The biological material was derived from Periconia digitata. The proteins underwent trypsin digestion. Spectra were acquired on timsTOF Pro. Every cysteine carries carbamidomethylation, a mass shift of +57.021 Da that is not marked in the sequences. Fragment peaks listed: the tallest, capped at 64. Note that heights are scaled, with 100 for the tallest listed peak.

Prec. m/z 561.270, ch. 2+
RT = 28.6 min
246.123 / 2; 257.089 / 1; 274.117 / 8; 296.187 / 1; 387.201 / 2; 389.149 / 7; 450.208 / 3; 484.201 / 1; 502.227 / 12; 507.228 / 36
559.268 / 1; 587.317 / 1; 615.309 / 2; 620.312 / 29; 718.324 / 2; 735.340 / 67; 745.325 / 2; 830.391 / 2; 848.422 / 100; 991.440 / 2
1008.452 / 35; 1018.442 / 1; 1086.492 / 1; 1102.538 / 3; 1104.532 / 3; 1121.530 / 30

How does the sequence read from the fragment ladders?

Converting the precursor at m/z 561.270 (2+) to neutral mass gives 1120.525 Da.

y ladder as read from the C-terminus, with water plus a proton (19.018) as the base:
y 450.208: +431.190 = a gap, left open
y 507.228: +57.020 = G
y 620.312: +113.084 = L/I
y 735.340: +115.028 = D
y 848.422: +113.082 = L/I
y 1008.452: +160.030 = C(+57.02)
MH+ - last y ion: 113.08 = L/I

Start at 1.007 (a proton) and follow the b series from the N-terminus:
b2 274.117: +273.110 = a gap (could be C(+57.02) + L/I, or S + W, in either order)
b3 387.201: +113.084 = L/I
b4 502.227: +115.026 = D
b5 615.309: +113.082 = L/I

From these steps alone: LCLDLG[431.190]. I and L are not distinguished.

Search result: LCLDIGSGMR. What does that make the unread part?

SGMR accounts for the 431.190 gap (calc. 431.195).
Its calculated mass is 1120.537 Da, and the precursor gives 1120.525.

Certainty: 99%
Fragment ions:
  450.208 y4
  507.228 y5
  620.312 y6
  735.340 y7
  848.422 y8
  1008.452 y9
  274.117 b2
  387.201 b3
  502.227 b4
  615.309 b5
  246.123 a2
  587.317 a5
  1121.530 prec